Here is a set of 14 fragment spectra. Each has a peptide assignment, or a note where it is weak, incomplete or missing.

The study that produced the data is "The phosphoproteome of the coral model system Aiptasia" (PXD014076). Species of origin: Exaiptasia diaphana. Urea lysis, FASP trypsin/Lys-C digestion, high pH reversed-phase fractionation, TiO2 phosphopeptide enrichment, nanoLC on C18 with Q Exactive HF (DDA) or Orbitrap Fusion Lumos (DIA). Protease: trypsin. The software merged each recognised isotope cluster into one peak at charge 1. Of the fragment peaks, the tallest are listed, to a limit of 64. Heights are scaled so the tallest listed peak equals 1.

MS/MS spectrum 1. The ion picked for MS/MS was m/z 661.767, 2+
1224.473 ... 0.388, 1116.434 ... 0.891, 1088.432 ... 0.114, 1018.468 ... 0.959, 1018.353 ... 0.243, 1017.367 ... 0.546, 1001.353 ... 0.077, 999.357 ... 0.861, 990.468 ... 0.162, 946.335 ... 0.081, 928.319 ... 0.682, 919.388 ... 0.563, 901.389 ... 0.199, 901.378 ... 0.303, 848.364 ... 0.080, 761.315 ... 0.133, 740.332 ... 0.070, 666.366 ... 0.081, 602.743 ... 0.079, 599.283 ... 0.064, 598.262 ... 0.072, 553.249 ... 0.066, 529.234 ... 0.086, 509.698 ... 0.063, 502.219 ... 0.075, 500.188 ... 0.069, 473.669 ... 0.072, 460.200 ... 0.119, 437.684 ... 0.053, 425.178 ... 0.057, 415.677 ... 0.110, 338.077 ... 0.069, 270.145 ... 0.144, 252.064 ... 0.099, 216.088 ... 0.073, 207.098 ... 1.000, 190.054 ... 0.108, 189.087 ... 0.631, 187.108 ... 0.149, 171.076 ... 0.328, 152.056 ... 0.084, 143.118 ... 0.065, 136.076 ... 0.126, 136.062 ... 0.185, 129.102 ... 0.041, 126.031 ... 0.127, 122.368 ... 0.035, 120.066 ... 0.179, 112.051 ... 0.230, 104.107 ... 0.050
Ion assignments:
120.066	y1 +T
207.098	y2 +S
529.234	b5
946.335	b8 +S(ph)YS
473.669	b8^2+
1017.367	b9 +A
1116.434	b10 +V
189.087	y2-H2O
598.262	b6-H3PO4
761.315	b7-H3PO4
928.319	b8-H2O
919.388	b9-H3PO4
999.357	b9-H2O
460.200	b9-H3PO4^2+
553.249	b11-H3PO4^2+
187.108	internal VS
136.076	Imm-Y
Possible identities:
1) DGRAES(ph)YSAVST	confident, 99%
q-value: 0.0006

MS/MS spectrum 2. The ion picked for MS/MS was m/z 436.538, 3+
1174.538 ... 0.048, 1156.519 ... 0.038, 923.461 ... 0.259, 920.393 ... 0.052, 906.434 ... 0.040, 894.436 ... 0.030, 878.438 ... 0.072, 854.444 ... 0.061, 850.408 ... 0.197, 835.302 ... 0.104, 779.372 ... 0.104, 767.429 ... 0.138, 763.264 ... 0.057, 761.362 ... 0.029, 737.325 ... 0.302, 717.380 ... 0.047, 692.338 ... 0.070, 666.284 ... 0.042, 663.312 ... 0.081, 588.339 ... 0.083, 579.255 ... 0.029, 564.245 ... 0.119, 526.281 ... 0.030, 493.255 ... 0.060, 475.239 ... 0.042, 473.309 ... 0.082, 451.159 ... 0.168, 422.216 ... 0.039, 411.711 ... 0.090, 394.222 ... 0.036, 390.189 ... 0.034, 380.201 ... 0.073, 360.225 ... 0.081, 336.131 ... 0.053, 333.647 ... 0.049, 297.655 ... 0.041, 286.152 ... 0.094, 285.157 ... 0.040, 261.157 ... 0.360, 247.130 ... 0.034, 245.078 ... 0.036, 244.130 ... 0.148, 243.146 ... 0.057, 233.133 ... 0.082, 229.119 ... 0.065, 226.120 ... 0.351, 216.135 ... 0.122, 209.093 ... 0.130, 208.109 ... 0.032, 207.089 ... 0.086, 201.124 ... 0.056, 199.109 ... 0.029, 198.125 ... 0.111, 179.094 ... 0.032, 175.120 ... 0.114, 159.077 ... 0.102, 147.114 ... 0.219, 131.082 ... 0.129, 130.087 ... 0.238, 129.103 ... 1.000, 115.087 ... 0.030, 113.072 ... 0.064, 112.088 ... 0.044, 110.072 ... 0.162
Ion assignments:
147.114	y1 +K
261.157	y2 +N
131.082	y2^2+
360.225	y3 +V
473.309	y4 +L
588.339	y5 +D
717.380	y6 +E
854.444	y7 +H
159.077	b2 +AS
835.302	b7
129.103	y1-H2O
130.087	y1-NH3
243.146	y2-H2O
244.130	y2-NH3
923.461	y8-H3PO4
526.281	y9-H3PO4^2+
493.255	b5-H3PO4
247.130	b5-H3PO4^2+
737.325	b7-H3PO4
850.408	b8-H3PO4
475.239	b9-H3PO4^2+
198.125	internal SK-H2O
201.124	internal DL-CO
216.135	internal SK
229.119	internal DL
245.078	internal ED
110.072	Imm-H
Possible identities:
1) ASKS(ph)HEDLVNK	confident, 98%
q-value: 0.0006

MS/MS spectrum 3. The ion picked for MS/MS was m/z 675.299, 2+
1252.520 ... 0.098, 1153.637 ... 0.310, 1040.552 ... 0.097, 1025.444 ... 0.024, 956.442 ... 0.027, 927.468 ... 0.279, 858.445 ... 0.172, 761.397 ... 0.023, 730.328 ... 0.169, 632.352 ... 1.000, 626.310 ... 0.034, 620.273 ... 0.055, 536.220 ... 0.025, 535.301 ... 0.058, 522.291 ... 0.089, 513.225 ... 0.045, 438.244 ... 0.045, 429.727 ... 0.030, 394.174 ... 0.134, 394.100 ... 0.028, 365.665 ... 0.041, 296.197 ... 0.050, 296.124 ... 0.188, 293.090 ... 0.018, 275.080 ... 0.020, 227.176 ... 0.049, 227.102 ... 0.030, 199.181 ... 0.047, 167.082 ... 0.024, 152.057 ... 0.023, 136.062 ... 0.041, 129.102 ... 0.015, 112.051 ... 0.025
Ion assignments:
536.220	y4
730.328	y6 +PP
365.665	y6^2+
956.442	y8 +PE
227.176	b2 +IL
394.174	b3 +S(ph)
620.273	b5 +PE
438.244	y4-H3PO4
535.301	y5-H3PO4
632.352	y6-H3PO4
761.397	y7-H3PO4
858.445	y8-H3PO4
429.727	y8-H3PO4^2+
1025.444	y9-H3PO4
513.225	y9-H3PO4^2+
296.197	b3-H3PO4
522.291	b5-H3PO4
199.181	a2
626.310	p-H3PO4^2+
227.102	internal PE
394.100	internal S(ph)PE
Possible identities:
1) ILS(ph)PEPPPPS(ph)R	confident, 99%
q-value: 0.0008
Organism: Exaiptasia diaphana

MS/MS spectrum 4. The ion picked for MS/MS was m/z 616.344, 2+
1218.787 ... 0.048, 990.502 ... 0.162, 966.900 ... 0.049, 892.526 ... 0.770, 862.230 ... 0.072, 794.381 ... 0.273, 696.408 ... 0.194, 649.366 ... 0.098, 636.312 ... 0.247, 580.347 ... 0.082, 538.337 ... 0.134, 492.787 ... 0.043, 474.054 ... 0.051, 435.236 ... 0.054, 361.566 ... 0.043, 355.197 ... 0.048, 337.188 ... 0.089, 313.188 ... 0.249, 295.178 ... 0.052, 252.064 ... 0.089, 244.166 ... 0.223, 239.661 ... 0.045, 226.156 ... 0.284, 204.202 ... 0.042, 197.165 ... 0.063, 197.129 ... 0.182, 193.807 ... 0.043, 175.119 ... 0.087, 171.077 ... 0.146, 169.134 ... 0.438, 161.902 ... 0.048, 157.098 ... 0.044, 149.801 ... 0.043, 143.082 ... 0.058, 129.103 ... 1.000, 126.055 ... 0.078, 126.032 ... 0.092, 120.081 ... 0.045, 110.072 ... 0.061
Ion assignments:
244.166	y2 +PK
636.312	y5 +PKS(ph)
794.381	y7 +SA
990.502	y9 +PV
129.103	y1-H2O
226.156	y2-H2O
313.188	y3-H3PO4
538.337	y5-H3PO4
696.408	y7-H3PO4
892.526	y9-H3PO4
355.197	internal PVSA
580.347	internal PVSAPK
Possible identities:
1) KLPVSAPKS(ph)PK	confident, 99%
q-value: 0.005
Organism: Exaiptasia diaphana

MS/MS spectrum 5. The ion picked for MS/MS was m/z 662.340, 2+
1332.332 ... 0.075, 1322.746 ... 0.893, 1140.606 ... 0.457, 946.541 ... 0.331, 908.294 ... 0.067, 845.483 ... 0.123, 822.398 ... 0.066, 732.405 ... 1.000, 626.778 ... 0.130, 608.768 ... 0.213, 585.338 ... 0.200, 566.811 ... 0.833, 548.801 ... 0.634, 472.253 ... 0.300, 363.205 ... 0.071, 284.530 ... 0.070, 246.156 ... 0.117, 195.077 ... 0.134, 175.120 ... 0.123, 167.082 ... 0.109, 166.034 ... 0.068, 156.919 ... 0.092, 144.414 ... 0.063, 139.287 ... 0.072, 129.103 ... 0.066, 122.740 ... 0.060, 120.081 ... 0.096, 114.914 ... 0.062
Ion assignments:
175.120	y1 +R
246.156	y2 +A
472.253	y4 +PE
585.338	y5 +L
732.405	y6 +F
845.483	y7 +L
946.541	y8 +T
120.081	Imm-F
Possible identities:
1) IS(ph)PTLFLPEAR	confident, 99%
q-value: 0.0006
Organism: Exaiptasia diaphana

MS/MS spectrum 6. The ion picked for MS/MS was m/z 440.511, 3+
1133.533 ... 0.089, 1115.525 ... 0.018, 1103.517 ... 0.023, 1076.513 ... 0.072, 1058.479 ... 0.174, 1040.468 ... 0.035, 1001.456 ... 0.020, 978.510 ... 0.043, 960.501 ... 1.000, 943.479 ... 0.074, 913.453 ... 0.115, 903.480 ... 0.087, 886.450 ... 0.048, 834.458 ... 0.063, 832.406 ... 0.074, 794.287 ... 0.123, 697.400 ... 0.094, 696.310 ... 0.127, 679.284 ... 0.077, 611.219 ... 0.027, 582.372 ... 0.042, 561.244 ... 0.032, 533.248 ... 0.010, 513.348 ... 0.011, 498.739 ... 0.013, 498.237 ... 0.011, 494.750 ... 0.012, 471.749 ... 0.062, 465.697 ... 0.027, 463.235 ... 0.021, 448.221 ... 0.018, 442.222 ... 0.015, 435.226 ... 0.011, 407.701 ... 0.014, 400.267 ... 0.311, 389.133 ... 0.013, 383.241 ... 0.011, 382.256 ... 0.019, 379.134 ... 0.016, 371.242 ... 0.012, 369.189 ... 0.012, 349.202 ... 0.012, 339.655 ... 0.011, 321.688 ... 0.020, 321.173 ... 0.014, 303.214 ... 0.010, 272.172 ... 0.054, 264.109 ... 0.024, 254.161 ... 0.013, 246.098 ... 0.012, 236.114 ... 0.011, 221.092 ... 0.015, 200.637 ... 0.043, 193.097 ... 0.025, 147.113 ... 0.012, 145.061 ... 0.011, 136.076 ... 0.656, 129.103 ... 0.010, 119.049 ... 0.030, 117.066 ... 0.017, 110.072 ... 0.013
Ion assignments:
147.113	y1 +K
303.214	y2 +R
400.267	y3 +P
200.637	y3^2+
513.348	y4 +L
221.092	b2 +YG
129.103	y1-H2O
382.256	y3-H2O
383.241	y3-NH3
582.372	y5-H3PO4
697.400	y6-H3PO4
349.202	y6-H3PO4^2+
834.458	y7-H3PO4
1001.456	y8-H3PO4
1058.479	y9-H3PO4
193.097	a2
110.072	Imm-H
136.076	Imm-Y
Possible identities:
1) YGS(ph)HDS(ph)LPRK	confident, 99%
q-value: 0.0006
Organism: Exaiptasia diaphana

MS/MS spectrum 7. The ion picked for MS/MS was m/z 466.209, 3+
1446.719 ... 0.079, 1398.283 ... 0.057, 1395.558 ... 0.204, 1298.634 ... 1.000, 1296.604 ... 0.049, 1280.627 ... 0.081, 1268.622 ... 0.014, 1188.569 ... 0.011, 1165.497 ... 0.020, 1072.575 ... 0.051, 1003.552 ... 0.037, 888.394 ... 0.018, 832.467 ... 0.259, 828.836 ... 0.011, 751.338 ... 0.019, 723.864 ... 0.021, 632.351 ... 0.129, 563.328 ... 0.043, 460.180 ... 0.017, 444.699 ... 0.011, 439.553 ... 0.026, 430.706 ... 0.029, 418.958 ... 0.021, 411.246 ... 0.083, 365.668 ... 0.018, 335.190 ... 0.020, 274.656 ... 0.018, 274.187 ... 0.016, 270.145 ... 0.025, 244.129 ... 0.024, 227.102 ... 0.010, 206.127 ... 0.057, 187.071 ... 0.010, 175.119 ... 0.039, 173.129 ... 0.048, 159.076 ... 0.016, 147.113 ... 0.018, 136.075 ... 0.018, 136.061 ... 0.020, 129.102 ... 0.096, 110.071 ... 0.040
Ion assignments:
175.119	y1 +R
274.187	y2 +V
411.246	y3 +H
206.127	y3^2+
274.656	y4^2+ +H
1003.552	y8
335.190	y8^3+
1072.575	y9-H3PO4
751.338	b7-H3PO4
888.394	b8-H3PO4
444.699	b8-H3PO4^2+
110.071	Imm-H
Possible identities:
1) (pyro)-QDS(ph)GERLHHVR	fairly confident, 90%
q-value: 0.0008

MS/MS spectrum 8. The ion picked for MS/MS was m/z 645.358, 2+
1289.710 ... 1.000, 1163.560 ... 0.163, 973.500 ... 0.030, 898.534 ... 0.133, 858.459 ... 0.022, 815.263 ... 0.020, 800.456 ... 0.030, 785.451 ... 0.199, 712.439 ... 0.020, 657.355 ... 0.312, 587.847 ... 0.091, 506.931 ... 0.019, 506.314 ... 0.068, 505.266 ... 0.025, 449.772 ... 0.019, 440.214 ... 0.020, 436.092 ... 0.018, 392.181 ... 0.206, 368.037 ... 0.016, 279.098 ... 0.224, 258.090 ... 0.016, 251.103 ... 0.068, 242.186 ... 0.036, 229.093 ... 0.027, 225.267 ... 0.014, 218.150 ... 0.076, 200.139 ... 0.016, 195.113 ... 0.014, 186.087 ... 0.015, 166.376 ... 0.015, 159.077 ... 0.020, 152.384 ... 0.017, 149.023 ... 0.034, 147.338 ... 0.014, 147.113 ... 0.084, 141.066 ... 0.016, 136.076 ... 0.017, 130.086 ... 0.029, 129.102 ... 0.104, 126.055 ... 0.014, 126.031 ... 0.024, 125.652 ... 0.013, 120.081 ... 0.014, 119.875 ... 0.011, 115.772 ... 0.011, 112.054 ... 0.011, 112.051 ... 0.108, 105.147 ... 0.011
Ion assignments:
147.113	y1 +K
785.451	y7
898.534	y8 +L
449.772	y8^2+
506.314	y9^2+ +I
279.098	b2 +YD
392.181	b3 +I
505.266	b4 +L
129.102	y1-H2O
130.086	y1-NH3
800.456	b7-H2O
251.103	a2
1289.710	p
136.076	Imm-Y
Possible identities:
1) YDILLSLPNNK	fairly confident, 90%
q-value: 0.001
Organism: Exaiptasia diaphana

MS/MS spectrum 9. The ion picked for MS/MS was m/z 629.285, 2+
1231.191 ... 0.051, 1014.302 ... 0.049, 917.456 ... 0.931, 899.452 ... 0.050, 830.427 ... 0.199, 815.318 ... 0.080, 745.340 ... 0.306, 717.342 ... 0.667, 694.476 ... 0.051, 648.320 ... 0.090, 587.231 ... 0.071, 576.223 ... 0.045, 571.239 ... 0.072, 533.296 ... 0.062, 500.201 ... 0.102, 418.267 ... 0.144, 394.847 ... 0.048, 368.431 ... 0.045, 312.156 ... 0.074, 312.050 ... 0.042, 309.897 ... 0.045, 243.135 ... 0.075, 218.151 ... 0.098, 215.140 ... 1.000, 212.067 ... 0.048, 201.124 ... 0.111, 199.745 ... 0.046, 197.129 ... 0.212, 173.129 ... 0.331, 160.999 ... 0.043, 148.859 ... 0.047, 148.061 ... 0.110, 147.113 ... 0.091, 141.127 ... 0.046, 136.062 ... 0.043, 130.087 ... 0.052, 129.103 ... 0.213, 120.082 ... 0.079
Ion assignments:
147.113	y1 +K
218.151	y2 +A
418.267	y4 +SI
533.296	y5 +D
648.320	y6 +D
815.318	y7 +S(ph)
243.135	b2 +EI
129.103	y1-H2O
130.087	y1-NH3
201.124	y2-NH3
717.342	y7-H3PO4
830.427	y8-H3PO4
917.456	y9-H3PO4
312.156	b3-H2O
215.140	a2
Possible identities:
1) EISLS(ph)DDSIAK	confident, 99%
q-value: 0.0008
Organism: Exaiptasia diaphana

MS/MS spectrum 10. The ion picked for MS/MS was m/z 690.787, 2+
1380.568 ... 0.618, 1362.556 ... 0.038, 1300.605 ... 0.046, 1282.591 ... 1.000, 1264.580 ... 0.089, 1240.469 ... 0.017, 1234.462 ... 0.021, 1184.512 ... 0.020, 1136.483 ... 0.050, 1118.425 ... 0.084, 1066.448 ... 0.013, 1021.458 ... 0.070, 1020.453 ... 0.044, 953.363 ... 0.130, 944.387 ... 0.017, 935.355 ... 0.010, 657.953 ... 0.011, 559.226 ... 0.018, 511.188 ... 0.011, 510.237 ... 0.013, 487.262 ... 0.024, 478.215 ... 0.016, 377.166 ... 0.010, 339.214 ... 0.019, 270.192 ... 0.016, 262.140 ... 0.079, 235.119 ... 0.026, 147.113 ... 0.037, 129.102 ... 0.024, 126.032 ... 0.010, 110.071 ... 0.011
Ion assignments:
147.113	y1 +K
262.140	y2 +D
377.166	y3 +D
478.215	y4 +T
944.387	y8
270.192	b2 +RL
1234.462	b10
129.102	y1-H2O
339.214	b3-H3PO4
1021.458	b9-H3PO4
1136.483	b10-H3PO4
1380.568	p
Possible identities:
1) RLS(ph)YSSETDDK	fairly confident, 85%
2) something unlisted	doubtful, 15%
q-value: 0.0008
Organism: Exaiptasia diaphana

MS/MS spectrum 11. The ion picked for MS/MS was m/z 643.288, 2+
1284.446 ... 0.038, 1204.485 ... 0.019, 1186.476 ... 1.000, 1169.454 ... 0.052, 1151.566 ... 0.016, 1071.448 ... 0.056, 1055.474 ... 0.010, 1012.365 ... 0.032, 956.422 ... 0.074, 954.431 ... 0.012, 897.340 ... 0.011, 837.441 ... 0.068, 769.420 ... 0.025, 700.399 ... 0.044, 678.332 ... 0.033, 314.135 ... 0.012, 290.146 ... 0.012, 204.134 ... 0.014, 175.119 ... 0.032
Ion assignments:
204.134	y2 +GK
700.399	y7
954.431	y9 +SS(ph)
1055.474	y10 +T
769.420	y8-H3PO4
314.135	b3-H2O
Possible identities:
1) ETTSS(ph)PALSQGK	leaning, 80%
2) ETTS(ph)SPALSQGK	doubtful, 10%
The fragments leave the site open.
Organism: Exaiptasia diaphana

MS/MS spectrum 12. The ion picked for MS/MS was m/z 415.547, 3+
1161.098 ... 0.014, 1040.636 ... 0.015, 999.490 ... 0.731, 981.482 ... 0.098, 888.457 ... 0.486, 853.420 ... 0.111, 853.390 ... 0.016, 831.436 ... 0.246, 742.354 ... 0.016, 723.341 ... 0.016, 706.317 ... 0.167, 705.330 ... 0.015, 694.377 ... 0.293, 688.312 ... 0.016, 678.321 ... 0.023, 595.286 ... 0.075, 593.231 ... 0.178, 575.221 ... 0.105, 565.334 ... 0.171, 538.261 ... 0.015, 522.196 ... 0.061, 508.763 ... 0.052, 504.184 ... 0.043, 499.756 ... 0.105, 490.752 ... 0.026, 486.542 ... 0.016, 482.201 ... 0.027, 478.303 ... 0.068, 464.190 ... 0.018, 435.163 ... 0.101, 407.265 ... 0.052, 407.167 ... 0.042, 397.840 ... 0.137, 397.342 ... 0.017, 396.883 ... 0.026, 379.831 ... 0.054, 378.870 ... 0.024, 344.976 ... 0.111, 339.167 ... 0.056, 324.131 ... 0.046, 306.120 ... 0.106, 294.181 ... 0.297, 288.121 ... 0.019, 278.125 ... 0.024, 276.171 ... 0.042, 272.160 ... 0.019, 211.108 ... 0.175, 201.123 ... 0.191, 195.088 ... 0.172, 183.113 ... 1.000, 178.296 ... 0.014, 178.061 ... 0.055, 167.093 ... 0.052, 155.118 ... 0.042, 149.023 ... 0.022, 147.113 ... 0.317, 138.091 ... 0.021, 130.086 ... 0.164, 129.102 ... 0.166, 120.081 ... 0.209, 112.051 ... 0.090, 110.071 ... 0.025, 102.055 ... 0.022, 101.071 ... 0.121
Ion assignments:
147.113	y1 +K
294.181	y2 +F
407.265	y3 +L
478.303	y4 +A
565.334	y5 +S
694.377	y6 +E
831.436	y7 +H
888.457	y8 +G
508.763	y9^2+ +Q
129.102	y1-H2O
130.086	y1-NH3
276.171	y2-H2O
999.490	y9-NH3
499.756	y9-H2O^2+
211.108	b2-H2O
339.167	b3-H2O
102.055	a1
201.123	a2
167.093	internal GH-CO
195.088	internal GH
272.160	internal SAL
288.121	internal ESA
306.120	internal GHE-H2O
324.131	internal GHE
101.071	Imm-Q
110.071	Imm-H
120.081	Imm-F
Possible identities:
1) EVQGHESALFK	confident, 99%
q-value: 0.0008

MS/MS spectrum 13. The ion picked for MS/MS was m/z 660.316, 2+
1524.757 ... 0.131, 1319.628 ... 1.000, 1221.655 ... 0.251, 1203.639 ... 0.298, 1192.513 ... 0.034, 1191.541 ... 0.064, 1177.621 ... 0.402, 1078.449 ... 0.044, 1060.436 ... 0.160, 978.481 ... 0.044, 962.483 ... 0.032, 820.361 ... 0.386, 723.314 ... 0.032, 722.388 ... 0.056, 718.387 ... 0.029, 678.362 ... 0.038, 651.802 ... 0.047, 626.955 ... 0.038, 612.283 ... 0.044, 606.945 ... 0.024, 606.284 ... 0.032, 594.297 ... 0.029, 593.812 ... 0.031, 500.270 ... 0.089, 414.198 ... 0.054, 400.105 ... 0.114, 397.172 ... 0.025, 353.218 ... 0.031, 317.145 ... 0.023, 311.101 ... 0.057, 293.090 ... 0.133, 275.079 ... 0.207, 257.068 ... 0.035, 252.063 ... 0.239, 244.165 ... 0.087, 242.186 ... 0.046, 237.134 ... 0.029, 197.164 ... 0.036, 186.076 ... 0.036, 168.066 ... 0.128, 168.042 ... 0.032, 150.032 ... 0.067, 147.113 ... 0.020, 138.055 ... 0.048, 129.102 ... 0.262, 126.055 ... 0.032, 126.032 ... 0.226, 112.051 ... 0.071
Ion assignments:
147.113	y1 +K
244.165	y2 +P
723.314	y6
820.361	y7 +P
1078.449	y9 +EE
1191.541	y10 +I
242.186	b2 +KI
500.270	b4 +EE
129.102	y1-H2O
722.388	y7-H3PO4
1060.436	y9-H2O
353.218	b3-H2O
978.481	b9-H3PO4
651.802	p-NH3^2+
1319.628	p
Possible identities:
1) KIEEPPNTS(ph)PK	leaning, 75%
2) KIEEPPNT(ph)SPK	doubtful, 25%
The fragments leave the site open.
Organism: Exaiptasia diaphana

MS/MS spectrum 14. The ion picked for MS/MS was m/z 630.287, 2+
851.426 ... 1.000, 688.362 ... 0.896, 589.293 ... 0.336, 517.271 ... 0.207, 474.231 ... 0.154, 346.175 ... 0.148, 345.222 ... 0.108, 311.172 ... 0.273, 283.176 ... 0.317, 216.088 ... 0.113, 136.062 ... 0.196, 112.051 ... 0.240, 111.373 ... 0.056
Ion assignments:
345.222	y3 +IGR
589.293	y5 +ED
688.362	y6 +V
851.426	y7 +Y
517.271	y9-H3PO4^2+
311.172	b4-H3PO4
474.231	b5-H3PO4
Possible identities:
1) AGS(ph)LYVEDIGR	confident, 99%
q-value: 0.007